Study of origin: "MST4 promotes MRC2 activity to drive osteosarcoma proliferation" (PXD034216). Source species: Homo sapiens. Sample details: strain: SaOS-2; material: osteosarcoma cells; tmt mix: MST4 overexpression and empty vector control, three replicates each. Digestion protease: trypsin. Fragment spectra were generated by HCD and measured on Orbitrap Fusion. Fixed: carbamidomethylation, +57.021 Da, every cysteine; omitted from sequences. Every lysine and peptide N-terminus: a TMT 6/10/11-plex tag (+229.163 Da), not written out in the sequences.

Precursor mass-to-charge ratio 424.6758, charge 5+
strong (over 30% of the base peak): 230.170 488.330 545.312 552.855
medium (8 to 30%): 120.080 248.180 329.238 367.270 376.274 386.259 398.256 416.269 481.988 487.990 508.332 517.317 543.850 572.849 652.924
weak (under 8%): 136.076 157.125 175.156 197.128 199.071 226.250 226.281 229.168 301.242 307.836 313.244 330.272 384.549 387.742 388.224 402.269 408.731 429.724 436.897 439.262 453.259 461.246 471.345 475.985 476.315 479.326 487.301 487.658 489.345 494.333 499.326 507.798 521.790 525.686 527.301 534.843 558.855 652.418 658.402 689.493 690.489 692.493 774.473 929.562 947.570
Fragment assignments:
y1+	376.274
y2++	367.270
y4++	488.330
y5++	552.855
y6+++	487.990
y7+++	525.686
b1+	329.238
b2+	416.269
b3+	545.312
b4+	658.402
b5++	508.332
b6++	572.849
y4-H2O++	479.326
y5-H2O++	543.850
b2-H2O+	398.256
b3-H2O+	527.301
b5-H2O++	499.326
a1+	301.242
a3+	517.317
int. LK	471.345
whole tag	230.170
Top hit: VSELKEELKK (confidence 0.99)
PTMs: only the fixed ones
Formula: C85[13C]16H175N17[15N]4O26
Intensity explained: 67%
Bond coverage: 8 of 9
Protein match: Heterogeneous nuclear ribonucleoprotein U (HNRNPU, Q00839)
Protein positions: 13-22